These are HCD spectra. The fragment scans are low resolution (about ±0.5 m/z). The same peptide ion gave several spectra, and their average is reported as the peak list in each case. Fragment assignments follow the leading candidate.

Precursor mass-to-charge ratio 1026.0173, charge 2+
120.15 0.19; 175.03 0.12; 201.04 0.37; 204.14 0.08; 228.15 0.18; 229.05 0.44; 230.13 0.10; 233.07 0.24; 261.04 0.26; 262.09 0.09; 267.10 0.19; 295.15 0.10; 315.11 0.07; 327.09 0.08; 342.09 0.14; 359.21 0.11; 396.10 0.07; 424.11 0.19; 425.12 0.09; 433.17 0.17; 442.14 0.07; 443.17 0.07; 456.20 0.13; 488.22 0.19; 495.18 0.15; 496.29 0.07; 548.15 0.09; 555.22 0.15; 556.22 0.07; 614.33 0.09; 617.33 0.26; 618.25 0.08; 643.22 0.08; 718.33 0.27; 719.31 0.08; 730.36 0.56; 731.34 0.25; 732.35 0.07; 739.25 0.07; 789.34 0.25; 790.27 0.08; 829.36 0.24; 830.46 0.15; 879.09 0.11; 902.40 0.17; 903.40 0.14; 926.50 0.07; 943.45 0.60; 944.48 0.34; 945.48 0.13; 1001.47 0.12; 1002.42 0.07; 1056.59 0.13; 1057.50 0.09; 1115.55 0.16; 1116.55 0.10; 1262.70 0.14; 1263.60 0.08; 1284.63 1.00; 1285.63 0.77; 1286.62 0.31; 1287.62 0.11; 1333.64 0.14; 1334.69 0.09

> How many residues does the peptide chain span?
Peptide length = 18 residues.

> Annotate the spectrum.
204.14 = y2, 267.10 = a2, 295.15 = b2, 315.11 = y3-NH3, 433.17 = y4, 548.15 = y5, 555.22 = b4, 643.22 = y6-H2O, 718.33 = b5 or y7, 789.34 = b6 or y8, 879.09 = y16^2+, 902.40 = y9, 943.45 = y17-H2O^2+, 1001.47 = y10, 1002.42 = y10 M+1, 1115.55 = y11, 1116.55 = y11 M+1, 1262.70 = y12, 1263.60 = y12 M+1, 1333.64 = y13 or b11

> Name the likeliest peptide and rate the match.
FFPYYAFNVLAGLDTQGK (confidence 0.99)